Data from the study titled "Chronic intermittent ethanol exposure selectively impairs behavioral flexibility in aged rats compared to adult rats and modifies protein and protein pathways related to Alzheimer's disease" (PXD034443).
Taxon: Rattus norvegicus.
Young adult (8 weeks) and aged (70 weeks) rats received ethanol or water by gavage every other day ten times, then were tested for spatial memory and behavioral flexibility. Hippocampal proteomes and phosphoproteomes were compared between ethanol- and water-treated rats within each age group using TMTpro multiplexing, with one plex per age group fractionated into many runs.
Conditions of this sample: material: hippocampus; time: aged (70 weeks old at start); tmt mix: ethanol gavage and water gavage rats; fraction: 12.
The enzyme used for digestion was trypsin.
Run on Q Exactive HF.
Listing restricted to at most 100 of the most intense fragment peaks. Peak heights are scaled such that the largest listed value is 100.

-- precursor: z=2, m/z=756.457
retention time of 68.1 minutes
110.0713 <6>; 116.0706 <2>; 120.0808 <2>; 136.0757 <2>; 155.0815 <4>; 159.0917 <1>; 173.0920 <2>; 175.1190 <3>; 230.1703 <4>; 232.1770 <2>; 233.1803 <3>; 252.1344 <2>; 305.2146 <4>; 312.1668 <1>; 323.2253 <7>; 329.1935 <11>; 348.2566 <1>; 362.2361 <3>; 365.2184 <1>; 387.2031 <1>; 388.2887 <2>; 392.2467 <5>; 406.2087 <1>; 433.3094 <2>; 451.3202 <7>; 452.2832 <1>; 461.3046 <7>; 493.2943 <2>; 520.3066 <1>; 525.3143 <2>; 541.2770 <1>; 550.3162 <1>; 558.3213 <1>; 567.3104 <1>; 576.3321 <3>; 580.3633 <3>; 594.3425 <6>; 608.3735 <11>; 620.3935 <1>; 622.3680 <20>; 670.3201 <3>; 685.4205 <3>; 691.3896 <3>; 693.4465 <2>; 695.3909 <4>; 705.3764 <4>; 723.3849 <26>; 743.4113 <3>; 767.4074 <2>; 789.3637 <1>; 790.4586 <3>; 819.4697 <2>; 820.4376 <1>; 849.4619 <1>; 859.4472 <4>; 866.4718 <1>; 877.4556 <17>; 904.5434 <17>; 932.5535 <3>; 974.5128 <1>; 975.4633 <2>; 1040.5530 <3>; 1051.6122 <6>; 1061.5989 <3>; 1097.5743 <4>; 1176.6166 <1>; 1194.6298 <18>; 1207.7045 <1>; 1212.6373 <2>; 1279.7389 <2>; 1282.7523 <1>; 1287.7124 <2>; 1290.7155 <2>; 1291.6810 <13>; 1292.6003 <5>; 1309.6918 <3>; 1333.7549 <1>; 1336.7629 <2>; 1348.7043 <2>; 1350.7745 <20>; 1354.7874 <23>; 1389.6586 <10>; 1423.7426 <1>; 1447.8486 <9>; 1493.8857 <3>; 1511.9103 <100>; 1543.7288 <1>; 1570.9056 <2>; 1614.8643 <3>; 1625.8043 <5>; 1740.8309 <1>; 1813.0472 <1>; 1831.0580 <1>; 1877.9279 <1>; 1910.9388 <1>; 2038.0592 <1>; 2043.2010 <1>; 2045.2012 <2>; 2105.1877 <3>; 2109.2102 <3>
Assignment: (+304.21)-GVFPNIEK(+304.21)
Certainty: highly likely, 90%
Mods: a TMTpro tag on the N-terminus and a TMTpro tag on K8
Elemental formula: C58[13C]14H116N12[15N]4O18
Monoisotopic mass: 1510.9005 Da
Explained intensity: 34%
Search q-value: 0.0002
From protein: RING-type E3 ubiquitin transferase (Dzip3, D4A1V8)
Location: 68-75
Measured neutral mass: 1510.899 Da
Fragment annotation: precursor = 1511.9103, y5 = 904.5434, b3 = 608.3735, b2 = 461.3046, y1 = 451.3202, y6 = 1051.6122, cleaved tag = 305.2146, b7 = 1061.5989, y4-NH3 = 790.4586, y2 = 580.3633, b6 = 932.5535, b1 = 362.2361, b5 = 819.4697, Imm-F = 120.0808, a2 = 433.3094, y3 = 693.4465